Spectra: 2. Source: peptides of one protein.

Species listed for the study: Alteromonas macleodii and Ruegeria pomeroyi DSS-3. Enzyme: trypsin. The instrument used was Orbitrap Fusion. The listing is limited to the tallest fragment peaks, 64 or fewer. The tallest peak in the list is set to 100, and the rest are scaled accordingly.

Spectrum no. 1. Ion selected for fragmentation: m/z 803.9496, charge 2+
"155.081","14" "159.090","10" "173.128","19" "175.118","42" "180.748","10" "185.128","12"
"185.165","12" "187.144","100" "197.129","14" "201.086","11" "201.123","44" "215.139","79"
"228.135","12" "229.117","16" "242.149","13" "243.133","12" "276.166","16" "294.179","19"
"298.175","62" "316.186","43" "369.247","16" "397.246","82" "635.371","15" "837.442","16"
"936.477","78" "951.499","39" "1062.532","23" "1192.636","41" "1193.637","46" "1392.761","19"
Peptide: TLTVIQNAMDLIFK
P(correct): 0.99
Peak annotations: 173.128 (internal-TV-CO), 187.144 (a2), 197.129 (b2-H2O), 201.123 (internal-TV), 215.139 (b2), 229.117 (internal-DL), 242.149 (internal-IQ), 294.179 (y2), 298.175 (b3-H2O), 316.186 (b3), 397.246 (b4-H2O), 635.371 (y5), 837.442 (y7), 951.499 (y8), 1062.532 (y9-NH3), 1192.636 (y10), 1193.637 (y10 M+1), 1392.761 (y12)

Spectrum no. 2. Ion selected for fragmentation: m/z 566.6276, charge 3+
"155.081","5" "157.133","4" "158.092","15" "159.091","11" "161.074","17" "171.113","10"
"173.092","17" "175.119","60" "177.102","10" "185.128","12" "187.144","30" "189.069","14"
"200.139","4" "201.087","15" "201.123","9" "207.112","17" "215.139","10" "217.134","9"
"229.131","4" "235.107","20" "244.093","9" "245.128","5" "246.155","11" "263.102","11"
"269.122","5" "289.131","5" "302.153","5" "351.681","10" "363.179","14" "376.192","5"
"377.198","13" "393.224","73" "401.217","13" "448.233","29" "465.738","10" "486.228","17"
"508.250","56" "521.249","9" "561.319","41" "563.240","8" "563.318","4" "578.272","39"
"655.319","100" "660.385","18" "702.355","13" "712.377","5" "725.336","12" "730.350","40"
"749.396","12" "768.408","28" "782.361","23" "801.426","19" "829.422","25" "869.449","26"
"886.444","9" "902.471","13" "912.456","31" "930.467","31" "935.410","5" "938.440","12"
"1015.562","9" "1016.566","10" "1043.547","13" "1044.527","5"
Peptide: AEERPFVTLFDFAR
P(correct): 0.99
Peak annotations: 158.092 (y1-NH3), 173.092 (a2), 175.119 (y1), 187.144 (internal-TL-CO), 201.087 (b2), 201.123 (internal-VT), 215.139 (internal-TL), 217.134 (internal-PF-CO), 229.131 (y2-NH3), 235.107 (b4-NH3^2), 245.128 (internal-PF), 246.155 (y2), 263.102 (internal-FD), 393.224 (y3), 465.738 (b8^2), 486.228 (b4), 508.250 (y4), 655.319 (y5), 702.355 (a6), 730.350 (b6), 749.396 (y12^2), 768.408 (y6), 801.426 (a7), 829.422 (b7), 869.449 (y7), 902.471 (a8), 912.456 (b8-H2O), 930.467 (b8), 1015.562 (a9), 1016.566 (a9 M+1), 1043.547 (b9)
Likely co-fragmented peptide: YAAGGMELDQVIAAMR, charge 3, m/z 565.95; its peaks: 377.198 (y3), 448.233 (y4), 561.319 (y5), 660.385 (y6)

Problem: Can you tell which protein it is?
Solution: DNA polymerase III subunit alpha (dnaE, Q5LVP4, Ruegeria pomeroyi).

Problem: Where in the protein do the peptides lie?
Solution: TLTVIQNAMDLIFK (565-578), AEERPFVTLFDFAR (884-897).

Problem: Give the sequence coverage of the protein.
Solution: Coverage 2% (28/1187 residues).